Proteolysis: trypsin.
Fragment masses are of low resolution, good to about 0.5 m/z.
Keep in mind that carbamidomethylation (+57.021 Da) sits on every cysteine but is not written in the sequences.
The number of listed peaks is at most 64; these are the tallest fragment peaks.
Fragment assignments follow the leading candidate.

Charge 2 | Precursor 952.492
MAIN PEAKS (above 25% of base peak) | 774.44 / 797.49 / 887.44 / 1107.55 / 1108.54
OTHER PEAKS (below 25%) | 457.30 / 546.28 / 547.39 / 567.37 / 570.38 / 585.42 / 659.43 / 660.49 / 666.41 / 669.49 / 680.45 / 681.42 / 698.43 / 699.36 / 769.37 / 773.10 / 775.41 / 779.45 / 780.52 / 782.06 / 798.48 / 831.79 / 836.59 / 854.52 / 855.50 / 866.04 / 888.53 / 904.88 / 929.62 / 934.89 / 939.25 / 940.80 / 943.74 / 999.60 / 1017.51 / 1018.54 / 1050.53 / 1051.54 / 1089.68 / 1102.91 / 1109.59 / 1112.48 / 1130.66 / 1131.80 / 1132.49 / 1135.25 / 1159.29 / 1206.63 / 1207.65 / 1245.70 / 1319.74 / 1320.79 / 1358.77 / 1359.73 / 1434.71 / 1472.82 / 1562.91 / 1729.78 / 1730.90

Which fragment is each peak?
546.28 → y5
547.39 → y5 M+1
567.37 → b5-H2O
585.42 → b5
659.43 → y6
680.45 → b6-H2O
698.43 → b6
699.36 → b6 M+1
774.44 → y7
775.41 → y7 M+1
779.45 → b7-H2O
782.06 → y14++
797.49 → b7
798.48 → b7 M+1
836.59 → b8-H2O
854.52 → b8
855.50 → b8 M+1
887.44 → y8
888.53 → y8 M+1
999.60 → b9-H2O
1017.51 → b9
1018.54 → b9 M+1
1050.53 → y9
1051.54 → y9 M+1
1089.68 → y10-H2O
1107.55 → y10
1108.54 → y10 M+1
1130.66 → b10
1206.63 → y11
1207.65 → y11 M+1
1245.70 → b11
1319.74 → y12
1320.79 → y12 M+1
1358.77 → b12
1359.73 → b12 M+1
1434.71 → y13
1472.82 → b13
1562.91 → y14
1729.78 → b16
1730.90 → b16 M+1

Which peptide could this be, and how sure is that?
- EIVQDLVGYLDINDAAR (0.99)

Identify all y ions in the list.
y5, y6, y7, y8, y9, y10, y11, y12, y13 and y14.

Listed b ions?
b5, b6, b7, b8, b9, b10, b11, b12, b13 and b16.